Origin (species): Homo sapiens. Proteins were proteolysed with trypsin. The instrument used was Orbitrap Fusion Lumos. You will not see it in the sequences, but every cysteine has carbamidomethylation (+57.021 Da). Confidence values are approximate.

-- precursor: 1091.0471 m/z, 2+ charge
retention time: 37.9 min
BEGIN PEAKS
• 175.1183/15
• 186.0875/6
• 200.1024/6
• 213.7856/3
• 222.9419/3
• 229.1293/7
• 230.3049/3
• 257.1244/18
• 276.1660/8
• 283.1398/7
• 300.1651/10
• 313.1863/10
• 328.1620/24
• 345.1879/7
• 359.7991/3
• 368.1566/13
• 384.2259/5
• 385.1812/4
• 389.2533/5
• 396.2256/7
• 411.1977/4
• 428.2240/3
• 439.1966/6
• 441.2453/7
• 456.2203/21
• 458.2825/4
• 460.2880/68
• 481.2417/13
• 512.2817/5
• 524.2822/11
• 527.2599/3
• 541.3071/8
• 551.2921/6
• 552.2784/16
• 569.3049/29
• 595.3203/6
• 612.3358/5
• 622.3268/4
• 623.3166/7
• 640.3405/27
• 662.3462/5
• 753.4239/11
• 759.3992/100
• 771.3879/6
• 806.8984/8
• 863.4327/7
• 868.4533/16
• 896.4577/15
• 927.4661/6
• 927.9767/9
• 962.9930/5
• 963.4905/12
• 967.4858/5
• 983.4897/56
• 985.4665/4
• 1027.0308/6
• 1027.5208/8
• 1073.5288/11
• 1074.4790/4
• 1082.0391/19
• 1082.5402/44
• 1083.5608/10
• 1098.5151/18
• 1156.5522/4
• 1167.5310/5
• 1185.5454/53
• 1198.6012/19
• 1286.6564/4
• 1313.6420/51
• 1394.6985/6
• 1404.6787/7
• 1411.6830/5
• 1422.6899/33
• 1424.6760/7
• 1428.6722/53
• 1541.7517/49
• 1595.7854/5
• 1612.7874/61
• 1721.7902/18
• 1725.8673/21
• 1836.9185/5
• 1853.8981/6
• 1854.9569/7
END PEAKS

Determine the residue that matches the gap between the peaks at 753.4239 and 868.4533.
The gap is 115.0294, which matches aspartate (D), residue mass 115.0269.

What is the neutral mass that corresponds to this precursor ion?
Mass (neutral) 2180.080 Da, computed as (m/z − 1.00728) × 2.

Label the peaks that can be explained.
  175.1183 y1 +R
  276.1660 y2 +T
  389.2533 y3 +L
  460.2880 y4 +A
  662.3462 y6 +SD
  759.3992 y7 +P
  896.4577 y8 +H
  983.4897 y9 +S
  1098.5151 y10 +D
  1185.5454 y11 +S
  1313.6420 y12 +K
  1428.6722 y13 +D
  1541.7517 y14 +L
  771.3879 y14++
  1612.7874 y15 +A
  806.8984 y15++
  1725.8673 y16 +L
  863.4327 y16++
  927.4661 y17++ +Q
  962.9930 y18++ +A
  1027.0308 y20++ +GA
  186.0875 b3 +AGG
  257.1244 b4 +A
  328.1620 b5 +A
  456.2203 b6 +Q
  569.3049 b7 +L
  640.3405 b8 +A
  753.4239 b9 +L
  868.4533 b10 +D
  1198.6012 b13 +KSD
  1422.6899 b15 +SH
  1721.7902 b18 +PSD
  1167.5310 y11-H2O
  1595.7854 y15-NH3
  1836.9185 y17-NH3
  439.1966 b6-NH3
  551.2921 b7-H2O
  552.2784 b7-NH3
  622.3268 b8-H2O
  623.3166 b8-NH3
  1404.6787 b15-H2O
  229.1293 a4
  300.1651 a5
  428.2240 a6
  541.3071 a7
  1394.6985 a15
  1082.0391 precursor-H2O++
  1082.5402 precursor-NH3++
  200.1024 int(AQ)
  313.1863 int(AQL)
  384.2259 int(AAQL)

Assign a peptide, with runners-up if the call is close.
AGGAAQLALDKSDSHPSDALTR
Probability: 99%

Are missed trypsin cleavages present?
The number of missed sites is 1: after K11.